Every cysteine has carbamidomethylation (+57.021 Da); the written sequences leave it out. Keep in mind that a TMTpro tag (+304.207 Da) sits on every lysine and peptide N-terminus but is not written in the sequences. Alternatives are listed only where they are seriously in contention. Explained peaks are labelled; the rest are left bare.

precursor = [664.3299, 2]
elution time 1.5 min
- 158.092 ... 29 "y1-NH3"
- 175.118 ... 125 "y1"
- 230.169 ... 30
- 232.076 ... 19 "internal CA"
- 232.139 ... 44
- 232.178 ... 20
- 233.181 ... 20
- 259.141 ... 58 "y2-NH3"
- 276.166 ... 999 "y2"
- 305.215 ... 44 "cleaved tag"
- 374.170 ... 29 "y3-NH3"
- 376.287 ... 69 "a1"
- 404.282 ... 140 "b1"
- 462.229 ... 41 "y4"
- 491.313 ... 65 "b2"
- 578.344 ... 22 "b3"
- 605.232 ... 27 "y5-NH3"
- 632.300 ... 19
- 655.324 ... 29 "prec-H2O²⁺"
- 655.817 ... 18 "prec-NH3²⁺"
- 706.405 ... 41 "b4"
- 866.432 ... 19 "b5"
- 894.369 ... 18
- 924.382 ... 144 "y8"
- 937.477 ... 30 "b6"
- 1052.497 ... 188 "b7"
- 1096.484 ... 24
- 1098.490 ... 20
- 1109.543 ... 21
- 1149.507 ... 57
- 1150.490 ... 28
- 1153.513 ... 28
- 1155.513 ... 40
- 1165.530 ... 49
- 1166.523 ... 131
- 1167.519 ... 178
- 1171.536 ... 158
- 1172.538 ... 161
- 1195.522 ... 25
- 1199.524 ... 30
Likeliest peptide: VSSQCADTR
Match confidence: 99%
Modifications: only the fixed ones; Matched intensity: 66%; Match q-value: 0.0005; Order not fixed by the main ion series: none

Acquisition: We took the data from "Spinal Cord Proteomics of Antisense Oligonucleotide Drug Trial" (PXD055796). The biological source of the sample is Homo sapiens. Conditions of this sample: run type: fraction series; material: spinal cord tissue; extract: high-pH reversed-phase peptide fraction; fraction: 49. Digestion was done with trypsin. These are HCD spectra acquired on Orbitrap Astral.